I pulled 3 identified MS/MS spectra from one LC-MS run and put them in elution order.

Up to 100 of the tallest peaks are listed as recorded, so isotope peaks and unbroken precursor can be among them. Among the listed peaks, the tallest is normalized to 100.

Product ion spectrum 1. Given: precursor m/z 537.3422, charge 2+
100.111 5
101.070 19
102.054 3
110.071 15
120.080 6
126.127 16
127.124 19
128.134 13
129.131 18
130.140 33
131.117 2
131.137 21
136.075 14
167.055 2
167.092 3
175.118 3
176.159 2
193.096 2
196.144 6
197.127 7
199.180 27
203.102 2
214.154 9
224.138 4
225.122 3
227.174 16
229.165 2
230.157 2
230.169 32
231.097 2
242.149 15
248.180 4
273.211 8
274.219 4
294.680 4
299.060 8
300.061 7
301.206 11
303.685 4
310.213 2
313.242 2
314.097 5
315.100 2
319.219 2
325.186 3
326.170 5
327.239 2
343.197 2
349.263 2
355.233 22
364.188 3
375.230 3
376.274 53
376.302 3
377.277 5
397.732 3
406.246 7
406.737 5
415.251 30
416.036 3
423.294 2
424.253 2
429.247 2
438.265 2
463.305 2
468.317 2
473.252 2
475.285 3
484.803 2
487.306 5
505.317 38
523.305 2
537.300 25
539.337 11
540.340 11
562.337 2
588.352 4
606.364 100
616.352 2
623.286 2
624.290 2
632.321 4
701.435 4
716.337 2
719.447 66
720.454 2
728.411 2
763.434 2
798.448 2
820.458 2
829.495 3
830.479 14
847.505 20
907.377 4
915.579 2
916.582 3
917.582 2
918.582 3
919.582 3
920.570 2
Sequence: LLQLTEK[TMT6plex]
Confidence: 98%
Annotation: imm. Q = 101.070, imm. E = 102.054, reporter ion = 126.127, reporter ion = 127.124, reporter ion = 128.134, reporter ion = 129.131, reporter ion = 130.140, reporter ion = 131.137, a2+ = 199.180, int. TE-CO = 203.102, int. LQ-CO = 214.154, b2+ = 227.174, intact tag = 230.169, int. TE = 231.097, int. LQ = 242.149, int. QLT-H2O = 325.186, a3+ = 327.239, int. QLT = 343.197, b3+ = 355.233, y1+ = 376.274, y1+ M+1 = 377.277, y5-H2O++ = 415.251, y5++ = 424.253, b4+ = 468.317, y2-H2O+ = 487.306, y2+ = 505.317, y3-H2O+ = 588.352, y3+ = 606.364, y4-H2O+ = 701.435, y4+ = 719.447, y4+ M+1 = 720.454, y5-H2O+ = 829.495, y5-NH3+ = 830.479, y5+ = 847.505

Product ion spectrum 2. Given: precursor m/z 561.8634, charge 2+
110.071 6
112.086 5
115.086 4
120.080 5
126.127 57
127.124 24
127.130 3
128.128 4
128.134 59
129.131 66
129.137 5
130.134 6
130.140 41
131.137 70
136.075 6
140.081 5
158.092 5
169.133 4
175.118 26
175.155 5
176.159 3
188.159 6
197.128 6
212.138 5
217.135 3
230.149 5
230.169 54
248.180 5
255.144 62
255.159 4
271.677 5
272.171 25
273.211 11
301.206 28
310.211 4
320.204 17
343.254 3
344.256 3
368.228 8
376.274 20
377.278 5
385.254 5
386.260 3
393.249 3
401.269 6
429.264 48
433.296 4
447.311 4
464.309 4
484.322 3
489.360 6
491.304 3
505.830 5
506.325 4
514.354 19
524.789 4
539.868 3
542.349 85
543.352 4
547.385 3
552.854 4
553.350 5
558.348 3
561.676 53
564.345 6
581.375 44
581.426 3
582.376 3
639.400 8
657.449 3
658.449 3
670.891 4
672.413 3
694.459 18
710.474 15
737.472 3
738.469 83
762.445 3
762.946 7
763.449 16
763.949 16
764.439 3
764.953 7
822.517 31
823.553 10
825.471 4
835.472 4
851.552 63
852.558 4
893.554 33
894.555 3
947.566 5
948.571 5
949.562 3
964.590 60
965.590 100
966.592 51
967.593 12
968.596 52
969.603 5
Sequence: [TMT6plex]-AQLPVLPR
Confidence: 99%
Annotation: imm. R-NH3 = 112.086, reporter ion = 126.127, reporter ion = 127.124, reporter ion = 127.130, reporter ion = 128.128, reporter ion = 128.134, reporter ion = 129.131, reporter ion = 129.137, reporter ion = 130.134, reporter ion = 130.140, reporter ion = 131.137, y1-NH3+ = 158.092, int. PV-CO = 169.133, y1+ = 175.118, int. PV = 197.128, intact tag = 230.169, y2-NH3+ = 255.144, y2+ = 272.171, a1+ = 273.211, b1+ = 301.206, int. LPV = 310.211, y3-NH3+ = 368.228, y3+ = 385.254, a2+ = 401.269, b2+ = 429.264, y4+ = 484.322, a3+ = 514.354, b3+ = 542.349, b3+ M+1 = 543.352, parent-H2O++ = 552.854, parent-NH3++ = 553.350, y5-NH3+ = 564.345, y5+ = 581.375, y5+ M+1 = 582.376, b4+ = 639.400, y6+ = 694.459, a5+ = 710.474, b5+ = 738.469, y7+ = 822.517, a6+ = 823.553, b6+ = 851.552, b6+ M+1 = 852.558

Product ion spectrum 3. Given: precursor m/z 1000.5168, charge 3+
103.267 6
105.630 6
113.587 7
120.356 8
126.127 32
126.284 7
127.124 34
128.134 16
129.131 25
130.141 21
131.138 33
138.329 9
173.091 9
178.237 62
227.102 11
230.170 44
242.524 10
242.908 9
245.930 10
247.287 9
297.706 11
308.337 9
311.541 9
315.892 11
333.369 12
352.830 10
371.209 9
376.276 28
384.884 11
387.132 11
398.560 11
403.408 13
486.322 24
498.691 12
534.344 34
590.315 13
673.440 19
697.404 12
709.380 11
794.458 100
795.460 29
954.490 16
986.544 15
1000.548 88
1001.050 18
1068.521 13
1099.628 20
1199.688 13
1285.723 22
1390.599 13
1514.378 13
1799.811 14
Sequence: EAATQGAK[TMT6plex]IVSLPEC[Carbamidomethyl]FNC[Carbamidomethyl]PYGTK[TMT6plex]
Confidence: 90%
Annotation: reporter ion = 126.127, reporter ion = 127.124, reporter ion = 128.134, reporter ion = 129.131, reporter ion = 130.141, reporter ion = 131.138, a2+ = 173.091, intact tag = 230.170, y1+ = 376.276, int. PEC[Carbamidomethyl] = 387.132, int. GAK[TMT6plex] = 486.322, y3+ = 534.344, y4+ = 697.404, y5+ = 794.458, y5+ M+1 = 795.460, y6+ = 954.490, b8+ = 986.544, b9+ = 1099.628, b11+ = 1285.723

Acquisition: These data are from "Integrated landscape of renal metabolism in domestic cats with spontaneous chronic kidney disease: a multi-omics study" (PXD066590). Source organism: Felis catus. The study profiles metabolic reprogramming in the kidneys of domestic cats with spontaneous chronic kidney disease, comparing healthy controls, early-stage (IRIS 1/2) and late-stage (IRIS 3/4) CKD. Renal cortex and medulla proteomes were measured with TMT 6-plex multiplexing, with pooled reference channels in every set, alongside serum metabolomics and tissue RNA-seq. Digested with trypsin. Recorded on Orbitrap Fusion Lumos.